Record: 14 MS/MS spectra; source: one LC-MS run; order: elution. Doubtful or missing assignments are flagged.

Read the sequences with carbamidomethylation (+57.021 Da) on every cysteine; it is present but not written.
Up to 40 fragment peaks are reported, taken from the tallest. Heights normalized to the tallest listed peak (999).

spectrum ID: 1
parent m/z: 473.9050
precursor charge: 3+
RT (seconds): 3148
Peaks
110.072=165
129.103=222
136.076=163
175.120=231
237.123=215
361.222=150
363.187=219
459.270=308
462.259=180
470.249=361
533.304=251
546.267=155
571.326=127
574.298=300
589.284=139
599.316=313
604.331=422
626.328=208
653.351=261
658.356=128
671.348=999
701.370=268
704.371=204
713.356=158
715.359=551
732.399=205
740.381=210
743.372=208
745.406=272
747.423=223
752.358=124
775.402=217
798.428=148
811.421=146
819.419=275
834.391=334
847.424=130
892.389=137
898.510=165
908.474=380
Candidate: EAASELSQAAVSEK
Confidence: 90%
Identified fragments: 363.19: y3, 462.26: y4, 604.33: y6, 732.40: y7, 819.42: y8, 129.10: y1-18, 715.36: y7-17

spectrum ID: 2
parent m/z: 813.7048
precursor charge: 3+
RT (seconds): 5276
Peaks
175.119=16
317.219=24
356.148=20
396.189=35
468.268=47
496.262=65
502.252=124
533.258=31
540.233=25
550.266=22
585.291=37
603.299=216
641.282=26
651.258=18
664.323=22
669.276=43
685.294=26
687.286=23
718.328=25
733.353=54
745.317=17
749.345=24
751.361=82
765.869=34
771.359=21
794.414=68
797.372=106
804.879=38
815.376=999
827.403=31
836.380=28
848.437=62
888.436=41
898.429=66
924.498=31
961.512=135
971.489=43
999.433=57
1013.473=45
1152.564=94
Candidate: TAPRPSVSQEDEEDFFAGEEAK
Confidence: 60%
Identified fragments: 533.26: y5, 751.36: y7, 898.43: y8, 1013.47: y9, 924.50: b9, 733.35: y7-18

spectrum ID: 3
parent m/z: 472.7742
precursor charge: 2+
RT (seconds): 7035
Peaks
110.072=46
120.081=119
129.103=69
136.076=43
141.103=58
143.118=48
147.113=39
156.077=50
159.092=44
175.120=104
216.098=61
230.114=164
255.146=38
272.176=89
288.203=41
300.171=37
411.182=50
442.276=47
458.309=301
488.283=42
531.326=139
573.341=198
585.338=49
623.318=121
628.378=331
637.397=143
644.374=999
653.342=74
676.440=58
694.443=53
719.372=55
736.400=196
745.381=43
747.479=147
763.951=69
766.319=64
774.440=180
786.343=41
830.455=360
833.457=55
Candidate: LWADAVLR as its M+1 isotope
Confidence: 90%
Identified fragments: 175.12: y1, 288.20: y2, 458.31: y4, 573.34: y5, 644.37: y6, 830.46: y7, 300.17: b2, 272.18: a2, 159.09: imm(W)

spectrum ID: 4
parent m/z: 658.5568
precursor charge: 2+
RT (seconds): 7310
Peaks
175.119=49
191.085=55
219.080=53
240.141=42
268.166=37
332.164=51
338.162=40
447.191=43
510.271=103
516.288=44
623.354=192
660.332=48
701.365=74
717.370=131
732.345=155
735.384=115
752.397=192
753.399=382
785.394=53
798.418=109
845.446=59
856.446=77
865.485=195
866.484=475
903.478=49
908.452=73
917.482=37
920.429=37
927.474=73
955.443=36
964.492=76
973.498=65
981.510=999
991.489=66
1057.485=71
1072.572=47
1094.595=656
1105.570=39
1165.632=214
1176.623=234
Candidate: no peptide assigned

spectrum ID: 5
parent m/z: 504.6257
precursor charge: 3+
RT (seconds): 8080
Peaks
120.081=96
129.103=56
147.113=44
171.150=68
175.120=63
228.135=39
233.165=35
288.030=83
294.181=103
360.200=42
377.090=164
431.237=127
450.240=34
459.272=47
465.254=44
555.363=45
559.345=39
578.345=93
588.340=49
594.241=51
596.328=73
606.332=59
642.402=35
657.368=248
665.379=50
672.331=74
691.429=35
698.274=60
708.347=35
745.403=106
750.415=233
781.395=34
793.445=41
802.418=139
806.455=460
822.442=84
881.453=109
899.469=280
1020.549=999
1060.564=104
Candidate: VVPRPNLIDVDFK
Confidence: 70%
Identified fragments: 147.11: y1, 294.18: y2, 1060.56: y9, 657.37: y11^2, 129.10: y1-18, 171.15: a2, 120.08: imm(F)

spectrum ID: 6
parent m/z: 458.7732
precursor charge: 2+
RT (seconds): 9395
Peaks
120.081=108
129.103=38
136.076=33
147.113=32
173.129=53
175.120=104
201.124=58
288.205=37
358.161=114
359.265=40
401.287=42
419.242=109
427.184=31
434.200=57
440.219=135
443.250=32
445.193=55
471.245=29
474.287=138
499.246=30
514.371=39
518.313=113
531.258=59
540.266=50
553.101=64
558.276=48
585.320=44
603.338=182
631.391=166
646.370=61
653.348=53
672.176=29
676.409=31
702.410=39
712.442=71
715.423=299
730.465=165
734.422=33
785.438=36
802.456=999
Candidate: LSLEDLVK
Confidence: 85%
Identified fragments: 147.11: y1, 359.27: y3, 474.29: y4, 603.34: y5, 201.12: b2, 443.25: b4, 558.28: b5, 129.10: y1-18, 585.32: y5-18, 785.44: y7-18, 540.27: b5-18, 653.35: b6-18, 173.13: a2

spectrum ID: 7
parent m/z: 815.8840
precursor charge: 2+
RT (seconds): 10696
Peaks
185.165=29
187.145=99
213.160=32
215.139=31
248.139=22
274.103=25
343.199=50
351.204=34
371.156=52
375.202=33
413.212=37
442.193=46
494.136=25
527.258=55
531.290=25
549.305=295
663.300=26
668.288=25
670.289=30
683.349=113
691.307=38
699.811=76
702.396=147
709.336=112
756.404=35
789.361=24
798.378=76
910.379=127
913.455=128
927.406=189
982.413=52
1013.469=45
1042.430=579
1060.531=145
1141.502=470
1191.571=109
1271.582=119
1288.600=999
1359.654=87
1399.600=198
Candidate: no peptide assigned

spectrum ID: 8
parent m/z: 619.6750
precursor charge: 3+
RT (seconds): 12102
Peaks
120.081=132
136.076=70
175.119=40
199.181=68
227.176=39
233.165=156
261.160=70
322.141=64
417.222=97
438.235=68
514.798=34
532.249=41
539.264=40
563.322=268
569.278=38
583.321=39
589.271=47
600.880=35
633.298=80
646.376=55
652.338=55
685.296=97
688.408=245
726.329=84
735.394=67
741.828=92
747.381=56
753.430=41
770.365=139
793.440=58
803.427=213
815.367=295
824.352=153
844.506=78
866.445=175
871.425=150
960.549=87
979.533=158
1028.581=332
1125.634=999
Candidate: unidentified

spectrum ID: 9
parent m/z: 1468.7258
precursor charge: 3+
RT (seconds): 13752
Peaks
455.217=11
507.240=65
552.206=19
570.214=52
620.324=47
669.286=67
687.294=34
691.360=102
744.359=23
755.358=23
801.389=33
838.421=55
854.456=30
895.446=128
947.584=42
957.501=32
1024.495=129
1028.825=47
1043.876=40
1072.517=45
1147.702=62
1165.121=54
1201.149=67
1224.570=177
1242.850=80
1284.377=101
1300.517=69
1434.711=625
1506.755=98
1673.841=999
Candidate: unassigned

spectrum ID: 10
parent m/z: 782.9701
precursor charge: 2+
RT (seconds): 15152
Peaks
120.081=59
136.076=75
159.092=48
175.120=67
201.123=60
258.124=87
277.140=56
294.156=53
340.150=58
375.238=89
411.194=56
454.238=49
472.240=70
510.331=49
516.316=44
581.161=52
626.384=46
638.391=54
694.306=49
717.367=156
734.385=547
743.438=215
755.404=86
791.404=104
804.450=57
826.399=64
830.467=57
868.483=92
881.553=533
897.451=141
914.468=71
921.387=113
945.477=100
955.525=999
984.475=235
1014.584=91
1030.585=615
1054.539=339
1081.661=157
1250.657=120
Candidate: GLVDVSLPVSILQPK
Confidence: 50%
Identified fragments: 881.55: y8, 1081.66: y10

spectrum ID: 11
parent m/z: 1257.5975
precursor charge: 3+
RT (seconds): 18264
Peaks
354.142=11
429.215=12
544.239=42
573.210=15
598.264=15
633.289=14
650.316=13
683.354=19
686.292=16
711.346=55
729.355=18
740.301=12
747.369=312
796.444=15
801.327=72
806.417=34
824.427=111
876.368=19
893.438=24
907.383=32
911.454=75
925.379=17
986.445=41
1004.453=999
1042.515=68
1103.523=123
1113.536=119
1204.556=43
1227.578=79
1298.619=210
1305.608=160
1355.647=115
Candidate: no confident match

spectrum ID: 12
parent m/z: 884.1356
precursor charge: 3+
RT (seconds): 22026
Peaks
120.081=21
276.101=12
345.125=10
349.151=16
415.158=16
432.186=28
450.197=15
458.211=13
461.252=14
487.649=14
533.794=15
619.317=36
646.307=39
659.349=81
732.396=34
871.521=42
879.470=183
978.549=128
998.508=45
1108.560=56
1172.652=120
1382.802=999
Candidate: NSFTITEM[Oxidation]QSIPLSTLLVHFLDK
Confidence: 60%
Identified fragments: 659.35: y5, 1172.65: y10, 1382.80: y12, 349.15: b3, 450.20: b4, 432.19: b4-18, 276.10: internal-M[Oxidation]Q, 120.08: imm(F)

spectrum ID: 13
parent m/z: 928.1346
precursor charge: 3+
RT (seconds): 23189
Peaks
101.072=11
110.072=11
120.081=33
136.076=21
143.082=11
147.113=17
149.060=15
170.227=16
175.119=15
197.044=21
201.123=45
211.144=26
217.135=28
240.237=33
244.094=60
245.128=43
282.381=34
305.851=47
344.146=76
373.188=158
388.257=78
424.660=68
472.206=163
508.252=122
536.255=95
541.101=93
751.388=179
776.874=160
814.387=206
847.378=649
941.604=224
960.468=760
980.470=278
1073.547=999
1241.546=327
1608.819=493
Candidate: GADLDIDIPFQYLTFILNDDDQLK
Confidence: 90%
Identified fragments: 147.11: y1, 388.26: y3, 847.38: y7, 960.47: y8, 1073.55: y9, 244.09: b3, 472.21: b5, 101.07: a2, 211.14: internal-IP, 217.14: internal-PF-28, 245.13: internal-PF, 344.15: internal-DLD, 373.19: internal-PFQ, 536.26: internal-PFQY, 120.08: imm(F), 136.08: imm(Y)

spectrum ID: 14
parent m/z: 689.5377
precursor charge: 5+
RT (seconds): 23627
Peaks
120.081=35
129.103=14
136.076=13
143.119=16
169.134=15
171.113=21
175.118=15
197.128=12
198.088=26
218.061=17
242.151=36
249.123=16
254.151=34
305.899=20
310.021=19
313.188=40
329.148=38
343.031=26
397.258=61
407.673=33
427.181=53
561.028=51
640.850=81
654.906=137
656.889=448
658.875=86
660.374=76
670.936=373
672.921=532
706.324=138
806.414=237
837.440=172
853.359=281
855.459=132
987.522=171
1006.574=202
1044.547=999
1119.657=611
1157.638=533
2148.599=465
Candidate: no confident match

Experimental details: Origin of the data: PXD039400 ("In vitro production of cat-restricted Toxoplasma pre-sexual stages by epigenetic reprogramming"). Species listed for the study: Homo sapiens and Toxoplasma gondii RH. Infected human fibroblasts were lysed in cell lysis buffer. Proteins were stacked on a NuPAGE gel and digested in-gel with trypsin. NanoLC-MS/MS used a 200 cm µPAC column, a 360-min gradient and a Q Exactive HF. Sample details: strain: RH AP2XII-1 mAID / AP2XI-2 mAID; material: infected human foreskin fibroblast cells; genotype: AP2XII-1 and AP2XI-2 conditional double knockdown (auxin-inducible degron); treatment: indole-3-acetic acid (AP2 depletion); time: 48 h; medium: DMEM with 10% fetal bovine serum. The sample was digested using trypsin. The experiment used Q Exactive HF as its mass spectrometer.